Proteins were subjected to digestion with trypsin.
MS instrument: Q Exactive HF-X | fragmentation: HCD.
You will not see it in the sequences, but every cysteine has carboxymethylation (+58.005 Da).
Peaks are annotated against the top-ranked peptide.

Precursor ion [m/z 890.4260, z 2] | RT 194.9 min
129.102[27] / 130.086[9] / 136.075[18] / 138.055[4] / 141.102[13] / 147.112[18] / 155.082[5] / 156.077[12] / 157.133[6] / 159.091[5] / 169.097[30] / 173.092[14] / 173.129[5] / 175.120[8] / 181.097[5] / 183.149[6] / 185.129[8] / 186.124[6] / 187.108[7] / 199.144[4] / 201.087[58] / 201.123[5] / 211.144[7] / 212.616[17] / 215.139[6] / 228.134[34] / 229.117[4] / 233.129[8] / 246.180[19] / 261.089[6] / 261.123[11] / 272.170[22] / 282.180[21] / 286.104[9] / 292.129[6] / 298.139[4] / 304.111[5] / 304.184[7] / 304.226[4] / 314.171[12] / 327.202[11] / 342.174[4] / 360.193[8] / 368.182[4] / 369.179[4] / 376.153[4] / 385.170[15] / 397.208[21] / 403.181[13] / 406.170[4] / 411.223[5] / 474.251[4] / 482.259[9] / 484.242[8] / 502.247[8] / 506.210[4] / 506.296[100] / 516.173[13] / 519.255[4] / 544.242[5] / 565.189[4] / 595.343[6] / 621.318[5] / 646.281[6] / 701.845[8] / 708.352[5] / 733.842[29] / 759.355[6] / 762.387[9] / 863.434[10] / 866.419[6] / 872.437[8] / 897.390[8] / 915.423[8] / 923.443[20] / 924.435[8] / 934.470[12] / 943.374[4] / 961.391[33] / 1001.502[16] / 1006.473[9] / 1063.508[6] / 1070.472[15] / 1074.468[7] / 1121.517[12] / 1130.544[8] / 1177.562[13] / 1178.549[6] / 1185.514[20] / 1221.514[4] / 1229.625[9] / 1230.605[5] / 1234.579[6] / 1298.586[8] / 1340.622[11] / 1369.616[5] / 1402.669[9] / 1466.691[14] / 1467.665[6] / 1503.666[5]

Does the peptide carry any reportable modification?
Yes, the peptide is modified: oxidation on M8.

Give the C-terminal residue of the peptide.
Lysine, i.e. K.

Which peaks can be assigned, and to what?
y1: 147.112
y2: 246.180
y4: 506.296
y5: 621.318
y6: 708.352
y8: 866.419
y9: 923.443
y10: 1070.472
y11: 1185.514
y12: 1298.586
y13: 1369.616
y14: 1466.691
y14(2+): 733.842
b2: 201.087
b3: 314.171
b4: 411.223
b5: 482.259
b6: 595.343
y1-H2O: 129.102
y1-NH3: 130.086
y14-CH4SO(2+): 701.845
a2: 173.092
int LPA: 282.180
int TSD-H2O: 286.104
int TSD: 304.111
int PYV: 360.193
int LDM[Oxidation]: 376.153
int PALD: 397.208
int PALDM[Oxidation]: 544.242
imm. Y: 136.075

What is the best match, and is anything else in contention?
AELPALDM[Oxidation]GGTSDPYVK
Certainty: high

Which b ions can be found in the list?
b2, b3, b4, b5 and b6.

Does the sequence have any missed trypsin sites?
None present.